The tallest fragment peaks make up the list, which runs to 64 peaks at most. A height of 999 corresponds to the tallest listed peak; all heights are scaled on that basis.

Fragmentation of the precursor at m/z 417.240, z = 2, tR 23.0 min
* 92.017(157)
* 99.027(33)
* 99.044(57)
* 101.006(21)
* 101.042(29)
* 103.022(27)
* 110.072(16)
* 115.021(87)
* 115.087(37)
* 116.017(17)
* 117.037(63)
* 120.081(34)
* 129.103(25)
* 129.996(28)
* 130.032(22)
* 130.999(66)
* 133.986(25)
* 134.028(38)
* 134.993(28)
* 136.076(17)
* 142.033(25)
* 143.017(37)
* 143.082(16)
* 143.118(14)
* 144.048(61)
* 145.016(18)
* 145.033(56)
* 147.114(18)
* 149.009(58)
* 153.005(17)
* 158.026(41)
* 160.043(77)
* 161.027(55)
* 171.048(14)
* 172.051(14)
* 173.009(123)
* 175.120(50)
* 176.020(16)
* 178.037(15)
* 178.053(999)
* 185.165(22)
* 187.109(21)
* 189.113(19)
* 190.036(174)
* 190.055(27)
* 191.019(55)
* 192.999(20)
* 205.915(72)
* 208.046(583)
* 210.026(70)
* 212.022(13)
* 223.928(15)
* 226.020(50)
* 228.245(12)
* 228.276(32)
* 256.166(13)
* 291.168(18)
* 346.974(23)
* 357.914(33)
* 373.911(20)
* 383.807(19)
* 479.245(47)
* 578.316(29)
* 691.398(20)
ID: AALVTSSGK
Assignment confidence: high
Mods: none
Elemental formula: C35H64N10O13
Bonds covered: 5 of 8
Fragment ions:
* 92.017(157) <?>
* 99.027(33) <?>
* 99.044(57) <?>
* 101.006(21) <?>
* 101.042(29) <?>
* 103.022(27) <?>
* 110.072(16) <?>
* 115.021(87) <?>
* 115.087(37) <a(2)>
* 116.017(17) <?>
* 117.037(63) <?>
* 120.081(34) <?>
* 129.103(25) <y(1)-H2O>
* 129.996(28) <?>
* 130.032(22) <?>
* 130.999(66) <?>
* 133.986(25) <?>
* 134.028(38) <?>
* 134.993(28) <?>
* 136.076(17) <?>
* 142.033(25) <?>
* 143.017(37) <?>
* 143.082(16) <b(2)>
* 143.118(14) <?>
* 144.048(61) <?>
* 145.016(18) <?>
* 145.033(56) <?>
* 147.114(18) <y(1)>
* 149.009(58) <?>
* 153.005(17) <?>
* 158.026(41) <?>
* 160.043(77) <?>
* 161.027(55) <?>
* 171.048(14) <?>
* 172.051(14) <?>
* 173.009(123) <?>
* 175.120(50) <?>
* 176.020(16) <?>
* 178.037(15) <?>
* 178.053(999) <?>
* 185.165(22) <?>
* 187.109(21) <y(2)-NH3>
* 189.113(19) <?>
* 190.036(174) <?>
* 190.055(27) <?>
* 191.019(55) <?>
* 192.999(20) <?>
* 205.915(72) <?>
* 208.046(583) <?>
* 210.026(70) <?>
* 212.022(13) <?>
* 223.928(15) <?>
* 226.020(50) <?>
* 228.245(12) <?>
* 228.276(32) <?>
* 256.166(13) <b(3)>
* 291.168(18) <y(3)>
* 346.974(23) <?>
* 357.914(33) <?>
* 373.911(20) <?>
* 383.807(19) <?>
* 479.245(47) <y(5)>
* 578.316(29) <y(6)>
* 691.398(20) <y(7)>

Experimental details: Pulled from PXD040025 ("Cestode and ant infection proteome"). This one is from Temnothorax nylanderi. The proteins were cleaved with trypsin. The instrument was Q Exactive HF, and the fragmentation method was HCD.